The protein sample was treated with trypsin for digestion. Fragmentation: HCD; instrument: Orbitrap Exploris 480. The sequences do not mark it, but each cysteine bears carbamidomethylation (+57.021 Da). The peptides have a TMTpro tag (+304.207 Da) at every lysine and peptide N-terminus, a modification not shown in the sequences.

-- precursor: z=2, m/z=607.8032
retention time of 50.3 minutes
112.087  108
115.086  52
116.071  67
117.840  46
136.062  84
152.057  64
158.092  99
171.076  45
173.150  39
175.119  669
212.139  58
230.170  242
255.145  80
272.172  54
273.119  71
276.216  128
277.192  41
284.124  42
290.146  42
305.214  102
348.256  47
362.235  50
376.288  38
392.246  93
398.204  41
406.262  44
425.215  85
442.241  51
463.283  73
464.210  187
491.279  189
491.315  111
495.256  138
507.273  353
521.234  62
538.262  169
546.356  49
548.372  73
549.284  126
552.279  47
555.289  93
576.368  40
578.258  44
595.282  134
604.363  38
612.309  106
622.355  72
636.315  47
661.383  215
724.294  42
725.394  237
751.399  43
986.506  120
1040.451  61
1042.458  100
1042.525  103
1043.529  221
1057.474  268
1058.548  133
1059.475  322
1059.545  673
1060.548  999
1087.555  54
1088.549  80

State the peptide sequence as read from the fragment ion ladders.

Neutral precursor mass: 1213.592 Da, from m/z 607.8032 at charge 2+.

For the y series, read from the C-terminus and start from water plus a proton (19.018):
y1 175.119: +156.101 = R
y2 290.146: +115.027 = D
y4 464.210: +174.064 = tentatively S + S
y6 724.294: +260.084 = a gap that may be E + M (this step gives no order)
Intact peptide (MH+) less the final y ion: 490.31 = a gap that may be W, or S + V, after taking off the terminal +304.21 (this step gives no order)

b series, N-terminal residue first, counted from a proton (1.007):
b1 392.246: +391.239 = S with the terminal +304.21
b2 491.315: +99.069 = V
b3 622.355: +131.040 = M
b4 751.399: +129.044 = E

So far the sequence reads SVME(174.064 Da)DR, with masses in place of the unread parts.

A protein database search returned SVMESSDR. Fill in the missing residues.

- SS: calculated 174.064, observed 174.064
The whole peptide comes to 1213.593 Da, against 1213.592 measured.

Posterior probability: 0.99
Fragment ions: immonium R-NH3 (112.087), y1-NH3 (158.092), y1 (175.119), y2-NH3 (273.119), y2 (290.146), tag ion (305.214), b1 (392.246), y4 (464.210), b2 (491.315), b3 (622.355), y6 (724.294), b4 (751.399)